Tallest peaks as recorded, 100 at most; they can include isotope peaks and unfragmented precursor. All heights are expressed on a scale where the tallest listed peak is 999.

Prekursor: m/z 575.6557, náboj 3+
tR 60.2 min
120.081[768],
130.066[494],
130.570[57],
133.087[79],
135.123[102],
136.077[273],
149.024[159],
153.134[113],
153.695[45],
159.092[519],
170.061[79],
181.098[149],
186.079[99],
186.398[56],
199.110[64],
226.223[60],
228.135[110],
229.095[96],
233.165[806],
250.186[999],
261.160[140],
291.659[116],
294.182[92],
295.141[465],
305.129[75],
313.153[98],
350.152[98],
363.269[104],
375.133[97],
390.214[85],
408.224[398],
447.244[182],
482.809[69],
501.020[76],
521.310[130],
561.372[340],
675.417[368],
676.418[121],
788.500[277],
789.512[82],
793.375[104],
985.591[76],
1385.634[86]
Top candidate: FIWYNNVINPTLPK[Label:13C(6)] (very high, 99%)
Chemical formula: C78[13C]6H123N19O20
Mass error: +3.5 ppm
Matched intensity: 70%
Backbone bonds with an ion: 8 of 13
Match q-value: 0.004
Protein: Pancreatic triacylglycerol lipase (Pnlip, Q6P8U6)
Protein positions: 417-430
Taxon: Mus musculus
Precursor neutral mass: 1723.945 Da
Explained peaks: [(120.081, "imm. F"), (135.123, "y1-H2O"), (136.077, "imm. Y"), (153.134, "y1"), (159.092, "imm. W"), (181.098, "int PT-H2O"), (199.110, "int PT"), (228.135, "int IN"), (229.095, "int NN"), (233.165, "a2"), (250.186, "y2"), (261.160, "b2"), (295.141, "int NPT-H2O"), (313.153, "int NPT"), (350.152, "int WY"), (363.269, "y3"), (447.244, "b3"), (561.372, "y5"), (675.417, "y6"), (676.418, "y6 13C"), (788.500, "y7")]

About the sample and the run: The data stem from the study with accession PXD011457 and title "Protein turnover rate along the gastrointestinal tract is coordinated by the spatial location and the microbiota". This sample is of Mus musculus origin. The protein sample was treated with trypsin for digestion. Precursor fragmentation: HCD.